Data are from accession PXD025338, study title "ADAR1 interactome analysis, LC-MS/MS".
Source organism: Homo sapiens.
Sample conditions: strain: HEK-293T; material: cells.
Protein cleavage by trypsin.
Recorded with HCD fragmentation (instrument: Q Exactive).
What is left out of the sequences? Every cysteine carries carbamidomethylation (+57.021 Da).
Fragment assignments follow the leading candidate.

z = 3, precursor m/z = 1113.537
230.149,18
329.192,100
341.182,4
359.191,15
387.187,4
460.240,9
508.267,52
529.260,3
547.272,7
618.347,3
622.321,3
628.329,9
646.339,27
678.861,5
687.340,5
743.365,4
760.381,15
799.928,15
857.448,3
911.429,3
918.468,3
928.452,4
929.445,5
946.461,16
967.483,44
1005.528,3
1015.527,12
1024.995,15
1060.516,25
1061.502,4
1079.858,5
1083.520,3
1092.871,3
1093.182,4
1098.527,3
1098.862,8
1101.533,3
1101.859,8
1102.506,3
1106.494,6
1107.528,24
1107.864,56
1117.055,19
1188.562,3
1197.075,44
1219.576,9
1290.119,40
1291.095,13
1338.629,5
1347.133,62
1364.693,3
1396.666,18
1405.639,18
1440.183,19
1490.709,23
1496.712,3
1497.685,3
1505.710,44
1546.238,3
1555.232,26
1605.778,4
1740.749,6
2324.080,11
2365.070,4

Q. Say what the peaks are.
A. 329.19 [y3 +GPR] | 1015.53 [y10] | 508.27 [y10^2] | 622.32 [y12^2 +LD] | 678.86 [y13^2 +I] | 799.93 [y15^2 +LE] | 967.48 [y18^2 +GYD] | 1025.00 [y19^2 +D] | 1060.52 [y20^2 +A] | 1117.06 [y21^2 +L] | 1197.08 [y22^2 +C] | 1290.12 [y23^2 +W] | 1347.13 [y24^2 +N] | 1396.67 [y25^2 +V] | 1440.18 [y26^2 +S] | 1490.71 [y27^2 +T] | 1555.23 [y28^2 +E] | 1079.86 [y29^3 +K] | 230.15 [b2 +TK] | 359.19 [b3 +E] | 460.24 [b4 +T] | 547.27 [b5 +S] | 646.34 [b6 +V] | 760.38 [b7 +N] | 946.46 [b8 +W] | 1106.49 [b9 +C] | 1219.58 [b10 +L] | 1405.64 [b12 +AD] | 1740.75 [b15 +GYD] | 2324.08 [b20] | 1505.71 [b27^2] | 1188.56 [y22-NH3^2] | 1338.63 [y24-NH3^2] | 341.18 [b3-H2O] | 529.26 [b5-H2O] | 628.33 [b6-H2O] | 928.45 [b8-H2O] | 1496.71 [b27-H2O^2] | 618.35 [a6] | 918.47 [a8] | 1107.53 [p-H2O^3] | 1107.86 [p-NH3^3] | 387.19 [internal LDGT]

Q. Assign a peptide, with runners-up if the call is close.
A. TKETSVNWCLADGYDLEILDGTRGTVDGPR
Certainty: 0.99